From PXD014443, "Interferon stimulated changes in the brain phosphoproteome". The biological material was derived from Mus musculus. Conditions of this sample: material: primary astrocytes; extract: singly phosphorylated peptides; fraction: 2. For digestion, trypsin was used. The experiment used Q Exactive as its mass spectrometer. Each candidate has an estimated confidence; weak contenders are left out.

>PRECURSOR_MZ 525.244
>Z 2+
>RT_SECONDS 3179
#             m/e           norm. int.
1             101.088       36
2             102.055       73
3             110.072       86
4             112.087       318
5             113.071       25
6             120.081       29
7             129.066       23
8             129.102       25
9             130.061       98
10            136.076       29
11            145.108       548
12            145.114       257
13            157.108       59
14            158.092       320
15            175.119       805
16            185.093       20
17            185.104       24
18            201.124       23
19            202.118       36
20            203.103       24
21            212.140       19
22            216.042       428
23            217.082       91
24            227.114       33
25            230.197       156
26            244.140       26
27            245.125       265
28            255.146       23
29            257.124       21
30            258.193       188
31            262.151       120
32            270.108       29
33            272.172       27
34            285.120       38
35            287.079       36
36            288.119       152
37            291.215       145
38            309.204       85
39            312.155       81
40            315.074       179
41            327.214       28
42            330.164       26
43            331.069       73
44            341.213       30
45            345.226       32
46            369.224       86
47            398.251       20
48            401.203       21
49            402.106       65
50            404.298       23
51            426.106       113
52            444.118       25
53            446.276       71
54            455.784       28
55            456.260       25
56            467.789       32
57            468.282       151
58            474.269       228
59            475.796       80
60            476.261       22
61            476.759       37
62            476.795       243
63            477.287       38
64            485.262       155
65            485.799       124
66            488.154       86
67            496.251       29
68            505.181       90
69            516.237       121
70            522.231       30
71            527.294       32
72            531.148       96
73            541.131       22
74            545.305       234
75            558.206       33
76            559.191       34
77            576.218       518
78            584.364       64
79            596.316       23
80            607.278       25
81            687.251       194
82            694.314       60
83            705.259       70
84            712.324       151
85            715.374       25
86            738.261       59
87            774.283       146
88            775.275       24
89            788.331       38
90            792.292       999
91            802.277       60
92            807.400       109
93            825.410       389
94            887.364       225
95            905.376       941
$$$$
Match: (itraq4)-LSEAY(ph)SR
Probability: 99%
Modified residues: an iTRAQ 4-plex tag on the N-terminus and phosphorylation on Y5 | Molecular formula: C39[13C]3H69N11[15N]O17P | Monoisotopic mass: 1048.4712 Da | Share of listed intensity explained: 61% | Bonds covered: 6 of 6 | Protein match: Breast cancer anti-estrogen resistance protein 3 homolog (Bcar3, Q9QZK2) | Residues: 202-208 | Measured neutral mass: 1048.473 Da
Fragment assignments:
102.055  imm E
112.087  imm R-17
136.076  imm Y
145.108  cleaved tag
157.108  y1-18
158.092  y1-17
175.119  y1
216.042  imm Y(ph)
217.082  internal SE
230.197  a1
244.140  y2-18
245.125  y2-17
258.193  b1
262.151  y2
270.108  internal SEA-18
287.079  internal AY(ph)-28
288.119  internal SEA
315.074  internal AY(ph)
327.214  b2-18
331.069  internal Y(ph)S
345.226  b2
402.106  internal AY(ph)S
426.106  internal EAY(ph)-18
444.118  internal EAY(ph)
446.276  a3
456.260  b3-18
474.269  b3
488.154  y3-17
505.181  y3
516.237  precursor-18(2+)
527.294  b4-18
531.148  internal SEAY(ph)
545.305  b4
558.206  y4-18
559.191  y4-17
576.218  y4
687.251  y5-18
705.259  y5
774.283  y6-18
788.331  b5
792.292  y6